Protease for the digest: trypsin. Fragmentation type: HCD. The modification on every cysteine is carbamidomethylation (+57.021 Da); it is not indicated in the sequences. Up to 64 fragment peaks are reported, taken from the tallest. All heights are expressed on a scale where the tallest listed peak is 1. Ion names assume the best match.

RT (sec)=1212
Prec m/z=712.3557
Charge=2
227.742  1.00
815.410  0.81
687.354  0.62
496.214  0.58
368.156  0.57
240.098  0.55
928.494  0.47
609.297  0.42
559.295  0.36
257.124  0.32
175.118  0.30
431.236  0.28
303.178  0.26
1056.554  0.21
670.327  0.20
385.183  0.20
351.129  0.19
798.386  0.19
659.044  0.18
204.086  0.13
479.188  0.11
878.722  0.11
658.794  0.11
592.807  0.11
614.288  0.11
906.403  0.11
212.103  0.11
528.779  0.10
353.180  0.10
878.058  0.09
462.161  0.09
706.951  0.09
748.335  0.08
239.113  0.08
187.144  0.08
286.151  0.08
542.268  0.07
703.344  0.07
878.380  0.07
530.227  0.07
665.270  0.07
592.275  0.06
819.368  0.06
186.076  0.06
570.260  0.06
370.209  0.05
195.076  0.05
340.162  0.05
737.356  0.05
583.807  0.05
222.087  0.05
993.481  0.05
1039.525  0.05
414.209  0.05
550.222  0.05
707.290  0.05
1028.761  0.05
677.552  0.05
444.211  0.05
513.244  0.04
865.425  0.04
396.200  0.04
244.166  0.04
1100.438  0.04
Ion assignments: 175.118: y1, 212.103: a2, 222.087: b2-H2O, 240.098: b2, 257.124: internal QQ, 286.151: y2-NH3, 303.178: y2, 340.162: a3, 351.129: b3-NH3, 368.156: b3, 370.209: internal QQL, 385.183: internal QQQ, 414.209: y3-NH3, 431.236: y3, 479.188: b4-NH3, 496.214: b4, 513.244: internal QQQQ, 528.779: y8(2+), 542.268: y4-NH3, 559.295: y4, 592.275: b5-NH3, 592.807: y9(2+), 609.297: b5, 670.327: y5-NH3, 687.354: y5, 703.344: prec-H2O(2+), 737.356: b6, 798.386: y6-NH3, 815.410: y6, 928.494: y7, 993.481: b8, 1039.525: y8-NH3, 1056.554: y8
Leading candidate: (pyro)-QQQQLQQQQQR (almost certain)
Modified residues: cyclisation to pyroglutamate on the N-terminus; Precursor error: +0.3 ppm; Matched intensity: 70%; Backbone bonds with an ion: 9 of 10; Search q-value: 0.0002; Precursor neutral mass: 1422.697 Da